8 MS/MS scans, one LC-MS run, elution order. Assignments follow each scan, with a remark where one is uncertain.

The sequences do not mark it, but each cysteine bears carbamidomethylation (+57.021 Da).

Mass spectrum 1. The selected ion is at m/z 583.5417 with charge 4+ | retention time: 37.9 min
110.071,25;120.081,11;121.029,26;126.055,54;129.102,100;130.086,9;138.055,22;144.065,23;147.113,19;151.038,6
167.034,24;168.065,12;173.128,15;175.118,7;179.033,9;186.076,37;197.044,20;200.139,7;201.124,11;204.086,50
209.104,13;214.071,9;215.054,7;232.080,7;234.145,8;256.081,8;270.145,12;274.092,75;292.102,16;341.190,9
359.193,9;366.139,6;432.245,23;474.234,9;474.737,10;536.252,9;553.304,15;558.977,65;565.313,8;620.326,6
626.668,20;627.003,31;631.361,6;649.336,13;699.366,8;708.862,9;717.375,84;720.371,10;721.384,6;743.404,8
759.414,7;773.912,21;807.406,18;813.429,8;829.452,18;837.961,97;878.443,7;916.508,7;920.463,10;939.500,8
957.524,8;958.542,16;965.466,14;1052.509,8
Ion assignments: 147.11 y_1 +K | 234.15 y_2 +S | 432.25 y_4 +PT | 620.33 y_6 +ST | 717.38 y_7 +P | 359.19 y_7^2 | 916.51 y_9 +AK | 773.91 y_14^2 | 631.36 b_5 | 759.41 b_6 +Q | 958.54 b_8 +AK | 721.38 b_13^2 | 129.10 y_1-18 | 130.09 y_1-17 | 699.37 y_7-18 | 708.86 y_13-17^2 | 813.43 b_7-17 | 138.06 ox HexNAc fragment | 144.07 ox HexNAc fragment | 168.07 ox HexNAc-2H2O | 186.08 ox HexNAc-H2O | 204.09 ox HexNAc | 274.09 ox NeuAc-H2O | 292.10 ox NeuAc | 366.14 ox HexHexNAc | 558.98 Y0^3 | 626.67 Y1^3 | 837.96 Y0^2 | 939.50 Y1^2 | 200.14 internal AK | 120.08 imm. F | 627.00 Y1^3 M+1
Shortlist:
- KLQNFQAKPSTPTSK and O-linked sugar of composition HexNAc1Hex1NeuAc1 (+656.228 Da), position not fixed by the fragments: 0.90
Measured neutral mass: 2330.138 Da

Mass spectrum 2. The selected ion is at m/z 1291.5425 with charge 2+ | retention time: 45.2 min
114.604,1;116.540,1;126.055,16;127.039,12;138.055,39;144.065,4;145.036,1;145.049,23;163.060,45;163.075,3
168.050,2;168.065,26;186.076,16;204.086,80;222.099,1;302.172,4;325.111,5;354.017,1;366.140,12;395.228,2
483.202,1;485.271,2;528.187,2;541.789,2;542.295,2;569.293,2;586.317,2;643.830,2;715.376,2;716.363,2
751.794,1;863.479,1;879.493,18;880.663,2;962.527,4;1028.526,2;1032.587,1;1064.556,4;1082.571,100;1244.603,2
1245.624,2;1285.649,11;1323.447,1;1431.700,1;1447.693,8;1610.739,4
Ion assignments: 395.23 y_3 +TFK | 485.27 b_5 | 586.32 b_6 +T | 569.29 b_6-17 | 715.38 b_7-18 | 716.36 b_7-17 | 138.06 ox HexNAc fragment | 144.07 ox HexNAc fragment | 168.07 ox HexNAc-2H2O | 186.08 ox HexNAc-H2O | 204.09 ox HexNAc | 366.14 ox HexHexNAc | 528.19 ox Hex2HexNAc | 541.79 Y1^2 | 879.49 Y0 | 1082.57 Y1 | 1285.65 Y2 | 1447.69 Y3 | 542.30 Y1^2 M+1
Shortlist:
- LASN[Glycan:HexNAc2Hex8]VTFK: 0.90
Precursor error: +1.1 ppm
Measured neutral mass: 2581.070 Da

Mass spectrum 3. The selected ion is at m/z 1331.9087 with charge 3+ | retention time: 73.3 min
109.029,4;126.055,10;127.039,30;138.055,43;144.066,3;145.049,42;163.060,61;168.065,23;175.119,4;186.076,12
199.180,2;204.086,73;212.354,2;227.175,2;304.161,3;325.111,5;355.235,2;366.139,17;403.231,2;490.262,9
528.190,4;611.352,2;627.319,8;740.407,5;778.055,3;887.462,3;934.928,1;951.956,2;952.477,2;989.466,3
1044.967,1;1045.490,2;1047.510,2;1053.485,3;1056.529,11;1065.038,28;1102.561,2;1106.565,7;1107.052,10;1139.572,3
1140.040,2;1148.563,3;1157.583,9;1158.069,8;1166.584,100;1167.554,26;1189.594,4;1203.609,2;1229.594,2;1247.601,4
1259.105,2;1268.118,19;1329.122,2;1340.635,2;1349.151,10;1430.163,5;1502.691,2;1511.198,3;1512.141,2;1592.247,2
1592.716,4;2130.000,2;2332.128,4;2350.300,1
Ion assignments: 175.12 y_1 +R | 304.16 y_2 +E | 403.23 y_3 +V | 490.26 y_4 +S | 627.32 y_5 +H | 740.41 y_6 +L | 1102.56 y_9 +SQF | 1189.59 y_10 +S | 951.96 y_16^2 | 227.18 b_2 +LL | 355.24 b_3 +Q | 611.35 b_5 +QQ | 199.18 a_2 | 138.06 ox HexNAc fragment | 144.07 ox HexNAc fragment | 168.07 ox HexNAc-2H2O | 186.08 ox HexNAc-H2O | 204.09 ox HexNAc | 366.14 ox HexHexNAc | 528.19 ox Hex2HexNAc | 778.06 Y1^3 | 1065.04 Y0^2 | 1166.58 Y1^2 | 1268.12 Y2^2 | 1349.15 Y3^2 | 1430.16 Y4^2 | 1511.20 Y5^2
Shortlist:
- LLQQQSN[Glycan:HexNAc2Hex9]QSSQFLHSVER: 0.90
Precursor error: +1.0 ppm
Measured neutral mass: 3992.704 Da

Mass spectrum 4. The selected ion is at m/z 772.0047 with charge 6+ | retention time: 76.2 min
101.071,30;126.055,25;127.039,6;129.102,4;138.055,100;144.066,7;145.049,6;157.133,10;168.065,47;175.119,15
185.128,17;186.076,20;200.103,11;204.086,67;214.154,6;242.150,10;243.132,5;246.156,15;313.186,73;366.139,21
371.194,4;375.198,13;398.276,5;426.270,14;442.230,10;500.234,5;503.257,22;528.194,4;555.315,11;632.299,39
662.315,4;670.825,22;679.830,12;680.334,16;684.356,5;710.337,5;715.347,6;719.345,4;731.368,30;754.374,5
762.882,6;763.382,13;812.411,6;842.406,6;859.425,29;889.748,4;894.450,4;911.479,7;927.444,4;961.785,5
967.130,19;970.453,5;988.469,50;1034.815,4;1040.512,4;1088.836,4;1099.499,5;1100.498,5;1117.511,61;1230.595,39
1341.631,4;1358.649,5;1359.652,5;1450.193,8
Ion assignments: -
Shortlist: none found
Measured neutral mass: 4625.985 Da

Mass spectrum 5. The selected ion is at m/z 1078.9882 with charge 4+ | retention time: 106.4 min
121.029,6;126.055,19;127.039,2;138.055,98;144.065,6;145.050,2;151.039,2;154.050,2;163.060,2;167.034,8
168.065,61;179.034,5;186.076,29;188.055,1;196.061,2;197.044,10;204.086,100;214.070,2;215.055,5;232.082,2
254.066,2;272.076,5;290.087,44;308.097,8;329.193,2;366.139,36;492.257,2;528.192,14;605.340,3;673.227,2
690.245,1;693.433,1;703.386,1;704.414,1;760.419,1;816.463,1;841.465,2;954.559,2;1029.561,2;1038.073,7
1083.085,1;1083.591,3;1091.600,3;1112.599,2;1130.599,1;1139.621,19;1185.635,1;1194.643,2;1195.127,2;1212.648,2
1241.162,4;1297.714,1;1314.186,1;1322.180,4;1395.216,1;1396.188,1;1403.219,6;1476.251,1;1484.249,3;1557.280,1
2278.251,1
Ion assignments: 329.19 y_3 +GPR | 492.26 y_4 +Y | 605.34 y_5 +L | 704.41 y_6 +V | 841.47 y_7 +H | 954.56 y_8 +L | 1083.59 y_9 +E | 1297.71 y_11 +TL | 760.42 b_6-18 | 138.06 ox HexNAc fragment | 144.07 ox HexNAc fragment | 168.07 ox HexNAc-2H2O | 186.08 ox HexNAc-H2O | 204.09 ox HexNAc | 290.09 ox NeuGc-H2O | 308.10 ox NeuGc | 366.14 ox HexHexNAc | 528.19 ox Hex2HexNAc | 1038.07 Y0^2 | 1139.62 Y1^2 | 1212.65 Y1+Fuc^2 | 1241.16 Y2^2 | 1314.19 Y2+Fuc^2 | 1322.18 Y3^2 | 1403.22 Y4^2 | 1484.25 Y5^2 | 2278.25 Y1
Shortlist:
- FLFKN[Glycan:HexNAc4Hex6Fuc1NeuGc1]QTLELHVLYGPR: 0.90
Precursor error: +1.1 ppm
Measured neutral mass: 4311.924 Da

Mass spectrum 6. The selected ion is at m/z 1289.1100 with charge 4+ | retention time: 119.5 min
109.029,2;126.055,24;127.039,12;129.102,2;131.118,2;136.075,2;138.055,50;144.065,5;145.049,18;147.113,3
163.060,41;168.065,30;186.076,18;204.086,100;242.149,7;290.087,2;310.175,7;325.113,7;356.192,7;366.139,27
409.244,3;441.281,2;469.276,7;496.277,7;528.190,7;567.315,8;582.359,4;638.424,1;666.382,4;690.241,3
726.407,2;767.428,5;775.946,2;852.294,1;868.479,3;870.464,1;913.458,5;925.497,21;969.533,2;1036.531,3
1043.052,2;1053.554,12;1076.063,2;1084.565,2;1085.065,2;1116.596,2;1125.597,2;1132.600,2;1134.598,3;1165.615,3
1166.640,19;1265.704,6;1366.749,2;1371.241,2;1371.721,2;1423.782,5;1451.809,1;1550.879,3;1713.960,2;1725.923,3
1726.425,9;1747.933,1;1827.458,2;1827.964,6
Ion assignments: 147.11 y_1 +K | 310.18 y_2 +Y | 409.24 y_3 +V | 496.28 y_4 +S | 567.32 y_5 +A | 666.38 y_6 +V | 767.43 y_7 +T | 868.48 y_8 +T | 925.50 y_9 +G | 1053.55 y_10 +Q | 1166.64 y_11 +L | 1265.70 y_12 +V | 1366.75 y_13 +T | 1423.78 y_14 +G | 242.15 b_2 +IQ | 356.19 b_3 +N | 469.28 b_4 +I | 582.36 b_5 +L | 913.46 b_8 +SED | 1451.81 b_13 | 726.41 b_13^2 | 1550.88 b_14 +V | 775.95 b_14^2 | 1043.05 b_19^2 | 129.10 y_1-18 | 1036.53 y_10-17 | 1084.57 b_20-18^2 | 1085.07 b_20-17^2 | 1134.60 b_21-17^2 | 441.28 a_4 | 138.06 ox HexNAc fragment | 144.07 ox HexNAc fragment | 168.07 ox HexNAc-2H2O | 186.08 ox HexNAc-H2O | 204.09 ox HexNAc | 366.14 ox HexHexNAc | 528.19 ox Hex2HexNAc | 1725.92 Y0^2 | 1827.46 Y1^2 | 638.42 internal PKITVV | 136.08 imm. Y | 1726.43 Y0^2 M+1 | 1827.96 Y1^2 M+1
Shortlist:
- IQNILSEDPKITVVYAEN[Glycan:HexNAc2Hex8]GTVLQGTTVASVYK: 0.90
Precursor error: +0.0 ppm
Measured neutral mass: 5152.411 Da

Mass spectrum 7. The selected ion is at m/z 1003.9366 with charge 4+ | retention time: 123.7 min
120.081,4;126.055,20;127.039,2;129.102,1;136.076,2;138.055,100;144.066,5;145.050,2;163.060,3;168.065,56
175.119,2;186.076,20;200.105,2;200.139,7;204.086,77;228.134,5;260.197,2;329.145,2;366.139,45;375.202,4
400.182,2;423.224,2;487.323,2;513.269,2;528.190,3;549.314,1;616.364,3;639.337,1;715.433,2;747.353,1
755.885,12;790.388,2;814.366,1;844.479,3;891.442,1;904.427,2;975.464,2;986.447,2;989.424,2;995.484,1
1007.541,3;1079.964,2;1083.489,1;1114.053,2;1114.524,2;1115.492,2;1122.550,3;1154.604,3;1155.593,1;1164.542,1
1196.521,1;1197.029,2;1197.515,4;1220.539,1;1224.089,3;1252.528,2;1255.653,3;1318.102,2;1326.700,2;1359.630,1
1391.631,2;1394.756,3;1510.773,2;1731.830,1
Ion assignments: 260.20 y_2 +LK | 487.32 y_4 +NI | 616.36 y_5 +E | 715.43 y_6 +V | 844.48 y_7 +E | 1007.54 y_8 +Y | 1154.60 y_9 +F | 1255.65 y_10 +T | 1326.70 y_11 +A | 1731.83 y_15 | 200.11 b_2 +AQ | 329.15 b_3 +E | 400.18 b_4 +A | 513.27 b_5 +L | 989.42 b_10 | 129.10 y_1-18 | 1220.54 b_12-17 | 138.06 ox HexNAc fragment | 144.07 ox HexNAc fragment | 168.07 ox HexNAc-2H2O | 186.08 ox HexNAc-H2O | 204.09 ox HexNAc | 366.14 ox HexHexNAc | 528.19 ox Hex2HexNAc | 1122.55 Y0^2 | 1224.09 Y1^2 | 200.14 internal NI-28 | 228.13 internal NI | 120.08 imm. F | 136.08 imm. Y
Shortlist:
- AQEALSM[Oxidation]GNATFYEVENILK carrying about 1769 Da of N-glycan of unsettled composition: 0.90
Measured neutral mass: 4011.717 Da

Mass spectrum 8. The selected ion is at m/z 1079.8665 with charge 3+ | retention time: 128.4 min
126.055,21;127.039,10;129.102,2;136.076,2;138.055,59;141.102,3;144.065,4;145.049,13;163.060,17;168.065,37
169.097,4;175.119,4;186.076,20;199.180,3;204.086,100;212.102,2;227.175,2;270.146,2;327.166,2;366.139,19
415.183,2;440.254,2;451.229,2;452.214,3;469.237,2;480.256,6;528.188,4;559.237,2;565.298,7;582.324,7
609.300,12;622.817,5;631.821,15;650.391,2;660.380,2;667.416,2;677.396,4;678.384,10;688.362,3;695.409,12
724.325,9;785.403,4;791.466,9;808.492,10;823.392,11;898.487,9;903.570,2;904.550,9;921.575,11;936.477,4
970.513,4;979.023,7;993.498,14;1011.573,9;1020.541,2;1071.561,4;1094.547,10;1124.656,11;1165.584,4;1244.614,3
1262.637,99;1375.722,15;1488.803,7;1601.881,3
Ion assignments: -
Shortlist: no reliable match
Measured neutral mass: 3236.578 Da

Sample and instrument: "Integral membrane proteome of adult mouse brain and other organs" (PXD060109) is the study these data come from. The material is from Mus musculus. Digestion was done with trypsin.